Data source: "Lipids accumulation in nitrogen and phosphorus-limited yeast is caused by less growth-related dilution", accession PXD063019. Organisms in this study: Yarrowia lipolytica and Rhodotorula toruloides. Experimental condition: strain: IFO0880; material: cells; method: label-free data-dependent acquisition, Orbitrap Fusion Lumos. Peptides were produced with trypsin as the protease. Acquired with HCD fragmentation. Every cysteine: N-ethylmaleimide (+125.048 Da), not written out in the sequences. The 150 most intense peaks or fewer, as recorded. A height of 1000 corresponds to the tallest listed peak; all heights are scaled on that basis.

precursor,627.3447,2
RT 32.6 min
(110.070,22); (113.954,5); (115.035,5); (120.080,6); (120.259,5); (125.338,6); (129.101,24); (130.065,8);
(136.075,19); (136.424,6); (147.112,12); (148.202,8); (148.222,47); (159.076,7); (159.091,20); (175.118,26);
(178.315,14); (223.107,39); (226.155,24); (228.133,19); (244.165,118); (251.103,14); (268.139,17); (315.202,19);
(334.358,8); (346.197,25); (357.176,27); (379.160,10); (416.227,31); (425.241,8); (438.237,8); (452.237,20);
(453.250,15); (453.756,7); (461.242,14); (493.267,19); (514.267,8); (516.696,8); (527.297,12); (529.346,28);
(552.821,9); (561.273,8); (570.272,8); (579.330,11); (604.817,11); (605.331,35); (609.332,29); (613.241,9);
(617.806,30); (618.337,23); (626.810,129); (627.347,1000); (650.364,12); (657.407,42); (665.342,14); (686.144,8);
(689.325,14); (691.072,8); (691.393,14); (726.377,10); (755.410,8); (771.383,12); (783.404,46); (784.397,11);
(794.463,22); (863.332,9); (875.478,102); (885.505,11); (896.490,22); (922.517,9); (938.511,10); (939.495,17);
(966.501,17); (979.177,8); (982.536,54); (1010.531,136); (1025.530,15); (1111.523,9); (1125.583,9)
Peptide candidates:
1. (-17.03)-QRTPLASTTAPK (prob. 99%)
Formula: C54H92N16O18
Monoisotopic mass: 1252.6776 Da
Explained intensity: 55%
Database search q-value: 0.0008
Neutral mass: 1252.675 Da
Residues the ladder does not order: Q1-R2, P4-L5, S7-T9
Peaks accounted for: 129.10: y1-H2O | 147.11: y1 | 226.16: y2-H2O | 244.17: y2 | 268.14: b2 | 315.20: y3 | 461.24: b9-H2O++ | 579.33: b5 | 618.34: precursor-H2O++ | 627.35: precursor++ | 650.36: b6 | 885.51: y9 | 939.50: b9 | 982.54: a10 | 1010.53: b10